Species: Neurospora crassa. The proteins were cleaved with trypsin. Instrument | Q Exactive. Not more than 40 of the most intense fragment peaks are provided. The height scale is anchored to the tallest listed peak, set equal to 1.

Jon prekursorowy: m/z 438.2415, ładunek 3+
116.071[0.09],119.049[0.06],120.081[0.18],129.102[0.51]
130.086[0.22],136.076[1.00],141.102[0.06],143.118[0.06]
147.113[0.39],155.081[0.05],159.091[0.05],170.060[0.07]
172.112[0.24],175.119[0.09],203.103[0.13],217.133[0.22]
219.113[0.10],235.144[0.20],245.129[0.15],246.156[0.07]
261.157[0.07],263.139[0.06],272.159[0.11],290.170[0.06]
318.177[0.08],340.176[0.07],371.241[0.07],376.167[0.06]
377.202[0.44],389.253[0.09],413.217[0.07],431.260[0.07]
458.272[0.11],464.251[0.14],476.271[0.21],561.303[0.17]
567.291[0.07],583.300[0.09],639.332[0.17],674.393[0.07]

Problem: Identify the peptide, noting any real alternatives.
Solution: KFLDGIYVSE[+14.0157]K
How sure: 90%

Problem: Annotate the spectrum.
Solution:
m/z 147.11: y1
m/z 290.17: y2
m/z 377.20: y3
m/z 476.27: y4
m/z 639.33: y5
m/z 389.25: b3
m/z 561.30: b5
m/z 674.39: b6
m/z 129.10: y1-H2O
m/z 130.09: y1-NH3
m/z 272.16: y2-H2O
m/z 371.24: b3-H2O
m/z 235.14: int YV-CO
m/z 261.16: int FL
m/z 263.14: int YV
m/z 120.08: immonium F
m/z 136.08: immonium Y

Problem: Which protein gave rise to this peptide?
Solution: 60S ribosomal protein L9 (NCU02744, Q7SGA6), residues 176 to 186.

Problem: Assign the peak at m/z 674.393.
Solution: m/z 674.393 is b6: the first 6 residues (KFLDGI), charge 1+.

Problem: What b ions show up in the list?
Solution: b3, b5 and b6.